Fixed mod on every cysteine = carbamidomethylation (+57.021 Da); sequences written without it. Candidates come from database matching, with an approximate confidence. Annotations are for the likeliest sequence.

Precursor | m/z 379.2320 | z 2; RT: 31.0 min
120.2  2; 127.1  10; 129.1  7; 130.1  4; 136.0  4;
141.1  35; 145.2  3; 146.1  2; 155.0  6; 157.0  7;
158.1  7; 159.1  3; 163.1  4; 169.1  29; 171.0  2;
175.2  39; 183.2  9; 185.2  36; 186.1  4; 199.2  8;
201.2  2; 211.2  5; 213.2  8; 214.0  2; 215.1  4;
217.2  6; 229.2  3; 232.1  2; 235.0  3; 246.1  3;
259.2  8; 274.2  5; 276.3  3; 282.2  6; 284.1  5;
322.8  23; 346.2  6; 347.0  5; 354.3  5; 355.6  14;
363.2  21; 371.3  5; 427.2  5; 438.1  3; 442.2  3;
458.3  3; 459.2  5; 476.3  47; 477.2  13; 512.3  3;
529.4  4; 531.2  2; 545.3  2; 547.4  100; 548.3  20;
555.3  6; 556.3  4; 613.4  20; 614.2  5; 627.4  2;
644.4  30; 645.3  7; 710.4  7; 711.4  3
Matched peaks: 175.2 -> y1, 276.3 -> y2, 363.2 -> y3, 476.3 -> y4, 547.4 -> y5, 644.4 -> y6, 322.8 -> y6++, 211.2 -> b2, 282.2 -> b3, 259.2 -> y2-NH3, 346.2 -> y3-NH3, 458.3 -> y4-H2O, 529.4 -> y5-H2O, 627.4 -> y6-NH3, 183.2 -> a2, 477.2 -> y4 isotope, 548.3 -> y5 isotope, 645.3 -> y6 isotope
Peptide candidates:
1) LPALSTR 99%
Calculated mass: 756.4494 Da
Mass error: +0.1 ppm
Intensity explained: 52%
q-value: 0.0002
Organism: Mycolicibacterium smegmatis
Residues whose order the peaks leave open: none

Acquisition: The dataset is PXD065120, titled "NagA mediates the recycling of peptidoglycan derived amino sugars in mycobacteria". Sample origin: Mycolicibacterium smegmatis. Sample conditions: material: whole cells; medium: Middlebrook 7H9; time: mid-exponential phase (OD600 0.8); genotype: nagA deletion mutant. Protein cleavage by trypsin. Data were collected on Orbitrap Fusion. Fragment m/z values are accurate only to about 0.5.